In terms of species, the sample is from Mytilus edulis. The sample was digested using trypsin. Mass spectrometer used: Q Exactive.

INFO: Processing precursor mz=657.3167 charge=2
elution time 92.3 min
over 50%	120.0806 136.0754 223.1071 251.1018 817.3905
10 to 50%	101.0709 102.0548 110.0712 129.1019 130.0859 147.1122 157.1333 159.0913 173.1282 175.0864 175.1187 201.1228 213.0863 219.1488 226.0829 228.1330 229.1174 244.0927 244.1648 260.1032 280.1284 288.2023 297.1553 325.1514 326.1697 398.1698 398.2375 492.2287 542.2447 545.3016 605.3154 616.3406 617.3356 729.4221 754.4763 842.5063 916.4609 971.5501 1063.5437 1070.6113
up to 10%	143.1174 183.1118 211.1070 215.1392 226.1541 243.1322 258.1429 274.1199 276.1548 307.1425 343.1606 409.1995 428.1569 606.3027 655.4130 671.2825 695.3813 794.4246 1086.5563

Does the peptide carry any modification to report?
No modifications to list.

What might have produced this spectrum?
#1 SYFVPDLSEEK, 0.99

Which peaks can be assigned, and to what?
imm. E at 102.0548 | imm. F at 120.0806 | y1-H2O+ at 129.1019 | y1-NH3+ at 130.0859 | imm. Y at 136.0754 | y1+ at 147.1122 | int. LS-CO at 173.1282 | int. LS-H2O at 183.1118 | int. LS at 201.1228 | int. PD at 213.0863 | a2+ at 223.1071 | int. DL at 229.1174 | b2+ at 251.1018 | y2-H2O+ at 258.1429 | y2+ at 276.1548 | int. PDL at 326.1697 | b3+ at 398.1698 | y7++ at 409.1995 | y4+ at 492.2287 | int. PDLSE at 542.2447 | y5+ at 605.3154 | int. PDLSEE at 671.2825 | y7+ at 817.3905 | y8+ at 916.4609
Another precursor seems to contribute: ENVELLAQELR, charge 2, m/z 657.36; its peaks: y1+ at 175.1187 | b2+ at 244.0927 | y2+ at 288.2023 | b3+ at 343.1606 | y4+ at 545.3016 | y5+ at 616.3406 | y6+ at 729.4221 | y7+ at 842.5063 | y8+ at 971.5501 | y9+ at 1070.6113